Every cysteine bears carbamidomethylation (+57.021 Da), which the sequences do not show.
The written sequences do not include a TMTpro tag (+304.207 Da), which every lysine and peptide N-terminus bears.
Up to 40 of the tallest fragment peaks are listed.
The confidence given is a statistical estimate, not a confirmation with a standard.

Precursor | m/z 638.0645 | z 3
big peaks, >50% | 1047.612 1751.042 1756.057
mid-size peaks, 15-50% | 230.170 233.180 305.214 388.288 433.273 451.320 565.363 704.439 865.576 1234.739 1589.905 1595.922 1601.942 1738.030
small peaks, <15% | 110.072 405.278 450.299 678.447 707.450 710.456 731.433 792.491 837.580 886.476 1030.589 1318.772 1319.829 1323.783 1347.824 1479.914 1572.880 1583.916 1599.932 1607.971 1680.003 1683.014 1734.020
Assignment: QKPGTNINK
Assignment confidence: 99%
Mods: only the fixed ones
Error: -0.3 ppm
Bond coverage: 6 of 8
Measured neutral mass: 1911.172 Da
Peak annotations: 305.21 (whole tag); 405.28 (a1); 433.27 (b1); 451.32 (y1); 565.36 (y2); 678.45 (y3); 731.43 (b8^2); 792.49 (y4); 837.58 (a2); 865.58 (b2); 1030.59 (y7-NH3); 1047.61 (y7); 1234.74 (b6); 1319.83 (a7); 1347.82 (b7); 1479.91 (y8)

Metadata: Sampled organism(s): Python bivittatus. Digested with trypsin. Recorded on Q Exactive HF-X. Fragment m/z values are singly charged equivalents where a charge could be assigned, and as recorded otherwise.